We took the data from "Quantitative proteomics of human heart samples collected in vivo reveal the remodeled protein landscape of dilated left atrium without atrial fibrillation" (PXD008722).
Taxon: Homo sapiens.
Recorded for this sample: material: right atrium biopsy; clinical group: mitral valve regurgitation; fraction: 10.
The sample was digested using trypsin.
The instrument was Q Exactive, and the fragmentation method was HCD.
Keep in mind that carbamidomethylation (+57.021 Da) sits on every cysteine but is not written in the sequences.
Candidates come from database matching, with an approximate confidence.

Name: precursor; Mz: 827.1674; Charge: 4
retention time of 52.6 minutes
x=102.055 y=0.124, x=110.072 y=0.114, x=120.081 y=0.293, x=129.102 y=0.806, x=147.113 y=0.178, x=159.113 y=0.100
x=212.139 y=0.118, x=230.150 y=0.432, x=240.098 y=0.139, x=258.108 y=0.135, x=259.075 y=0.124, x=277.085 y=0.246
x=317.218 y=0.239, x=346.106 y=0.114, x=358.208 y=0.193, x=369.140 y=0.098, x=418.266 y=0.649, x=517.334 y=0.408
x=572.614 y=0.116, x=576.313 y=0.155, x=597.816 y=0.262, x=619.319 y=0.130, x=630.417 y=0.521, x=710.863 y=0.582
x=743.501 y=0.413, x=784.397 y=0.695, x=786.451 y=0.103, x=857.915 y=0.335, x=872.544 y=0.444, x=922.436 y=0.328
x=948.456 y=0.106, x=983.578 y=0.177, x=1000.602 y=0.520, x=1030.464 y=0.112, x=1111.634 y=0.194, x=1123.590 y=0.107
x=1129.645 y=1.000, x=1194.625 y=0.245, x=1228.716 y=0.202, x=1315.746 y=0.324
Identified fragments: 147.11 is y1+ +K, 317.22 is y3+ +GI, 159.11 is y3++, 418.27 is y4+ +T, 517.33 is y5+ +V, 630.42 is y6+ +L, 743.50 is y7+ +I, 872.54 is y8+ +E, 1000.60 is y9+ +Q, 1129.65 is y10+ +E, 1228.72 is y11+ +V, 1315.75 is y12+ +S, 230.15 is b2+ +TK, 358.21 is b3+ +Q, 576.31 is b5+ +FA, 786.45 is b7+ +PI, 1123.59 is b10+ +HAE, 1194.63 is b11+ +A, 597.82 is b11++, 710.86 is b13++ +PE, 784.40 is b14++ +F, 857.92 is b15++ +M[+15.9949], 922.44 is b16++ +E, 129.10 is y1-H2O+, 983.58 is y9-NH3+, 1111.63 is y10-H2O+, 212.14 is b2-H2O+, 1030.46 is b18-H2O++, 240.10 is int EQ-H2O, 258.11 is int EQ, 259.08 is int M[+15.9949]E-H2O, 277.09 is int M[+15.9949]E, 619.32 is int PIHAEA, 102.06 is E immonium, 110.07 is H immonium, 120.08 is F immonium
Hits:
- TKQFAPIHAEAPEFM[+15.9949]EM[+15.9949]SVEQEILVTGIK	99%
Mass error: +1.4 ppm
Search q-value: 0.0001
Protein: ATP synthase F(1) complex subunit beta, mitochondrial (ATP5F1B, P06576)
Location: 160-188
Protein's organism: Homo sapiens
Observed mass: 3304.640 Da
Residues the ladder does not order: T1-K2, F4-A5, P6-I7, H8-E10, P12-E13, G27-I28